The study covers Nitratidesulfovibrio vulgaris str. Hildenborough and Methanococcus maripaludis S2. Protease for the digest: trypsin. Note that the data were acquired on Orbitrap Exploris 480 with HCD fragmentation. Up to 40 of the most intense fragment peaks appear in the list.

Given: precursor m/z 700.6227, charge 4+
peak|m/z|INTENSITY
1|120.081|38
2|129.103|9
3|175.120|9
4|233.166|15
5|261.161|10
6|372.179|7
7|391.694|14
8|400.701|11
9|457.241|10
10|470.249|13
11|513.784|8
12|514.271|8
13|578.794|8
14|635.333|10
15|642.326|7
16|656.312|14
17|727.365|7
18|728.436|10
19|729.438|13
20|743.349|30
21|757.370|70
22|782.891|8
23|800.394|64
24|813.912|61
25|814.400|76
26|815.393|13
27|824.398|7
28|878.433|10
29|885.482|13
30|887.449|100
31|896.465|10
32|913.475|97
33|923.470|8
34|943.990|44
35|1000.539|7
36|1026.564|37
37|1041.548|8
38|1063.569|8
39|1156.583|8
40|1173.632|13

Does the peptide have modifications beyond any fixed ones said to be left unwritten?
The answer is no.

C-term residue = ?
R, that is, arginine.

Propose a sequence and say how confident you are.
#1 ERVEQTGIIFIDELDKVASGEGTHR 90%

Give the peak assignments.
120.081 immonium F, 175.120 y1, 233.166 internal-IF-CO, 261.161 internal-IF, 372.179 y7²⁺, 391.694 b7-H2O²⁺, 400.701 b7²⁺, 457.241 b8²⁺, 470.249 y4, 513.784 b9²⁺, 514.271 b4, 578.794 y11²⁺, 635.333 y12²⁺, 642.326 b5, 656.312 y6, 743.349 y7, 757.370 y14²⁺, 800.394 b7, 813.912 y15²⁺, 814.400 y8, 878.433 y16-H2O²⁺, 885.482 a8, 887.449 y16²⁺, 896.465 b8-NH3, 913.475 b8, 943.990 b16²⁺, 1000.539 y18²⁺, 1026.564 b9, 1041.548 y10, 1063.569 b19-H2O²⁺, 1156.583 y11, 1173.632 b10

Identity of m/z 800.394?
That peak, m/z 800.394, is b7: the first 7 residues (ERVEQTG), charge 1+.

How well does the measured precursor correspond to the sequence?
Error in ppm: +14.9 (calculated m/z 700.6122).